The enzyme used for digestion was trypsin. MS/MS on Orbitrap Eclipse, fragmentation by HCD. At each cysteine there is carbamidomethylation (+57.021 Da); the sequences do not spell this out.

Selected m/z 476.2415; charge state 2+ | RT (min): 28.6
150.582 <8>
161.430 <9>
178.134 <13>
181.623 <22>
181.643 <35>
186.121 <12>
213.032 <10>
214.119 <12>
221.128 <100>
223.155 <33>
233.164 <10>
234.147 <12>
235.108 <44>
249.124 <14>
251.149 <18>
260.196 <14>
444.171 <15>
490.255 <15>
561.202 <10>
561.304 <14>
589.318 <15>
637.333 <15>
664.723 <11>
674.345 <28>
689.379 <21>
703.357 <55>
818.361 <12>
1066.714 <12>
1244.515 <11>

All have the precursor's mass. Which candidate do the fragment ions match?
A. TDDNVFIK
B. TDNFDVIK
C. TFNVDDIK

Answer: C

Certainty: 99%
Assignments: 221.13 is a2+; 249.12 is b2+; 260.20 is y2+; 444.17 is NVDD internal; 490.26 is y4+; 589.32 is y5+; 703.36 is y6+